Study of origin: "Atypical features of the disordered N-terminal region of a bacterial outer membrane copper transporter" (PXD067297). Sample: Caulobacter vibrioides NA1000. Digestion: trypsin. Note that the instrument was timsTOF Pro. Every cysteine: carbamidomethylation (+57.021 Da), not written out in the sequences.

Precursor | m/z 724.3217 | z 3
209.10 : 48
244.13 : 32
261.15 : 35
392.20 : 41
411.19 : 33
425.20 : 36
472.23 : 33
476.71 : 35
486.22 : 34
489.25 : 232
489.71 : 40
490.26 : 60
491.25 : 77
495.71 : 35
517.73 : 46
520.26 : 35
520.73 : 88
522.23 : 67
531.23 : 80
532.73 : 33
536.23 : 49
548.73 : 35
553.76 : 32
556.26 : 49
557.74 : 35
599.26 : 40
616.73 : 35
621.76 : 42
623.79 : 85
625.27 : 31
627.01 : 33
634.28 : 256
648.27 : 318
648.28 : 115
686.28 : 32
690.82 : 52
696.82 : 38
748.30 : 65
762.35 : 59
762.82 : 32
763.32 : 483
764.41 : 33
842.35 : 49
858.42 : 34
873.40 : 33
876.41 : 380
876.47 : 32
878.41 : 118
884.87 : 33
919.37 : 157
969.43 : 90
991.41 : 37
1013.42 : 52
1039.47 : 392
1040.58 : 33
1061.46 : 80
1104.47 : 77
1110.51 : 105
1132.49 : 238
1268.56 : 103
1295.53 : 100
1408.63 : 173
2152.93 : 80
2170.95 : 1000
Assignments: y2 +NK (261.15), y3 +M (392.20), y4 +P (489.25), y6 +NC (763.32), y7 +I (876.41), y8 +Y (1039.47), y9 +A (1110.51), b4 (536.23), b9 (919.37), b10 2+ +A (495.71), b11 +A (1061.46), b11 2+ (531.23), b12 +A (1132.49), b13 +Y (1295.53), b13 2+ (648.28), b14 +I (1408.63), y2-NH3 (244.13), y4-NH3 (472.23), b11-H2O 2+ (522.23), b12-H2O 2+ (557.74), prec (2170.95)
Best hit: YDKEGPGGDAAAYINCPMNK - 99%
Elemental formula: C92H139N25O32S2
Precursor mass error: -1.2 ppm
Share of listed intensity explained: 60%
Bond coverage: 10 of 19
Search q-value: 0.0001
Observed mass: 2169.943 Da
Order taken from the database: Y1-E4, G5-D9, N15-C16, N19-K20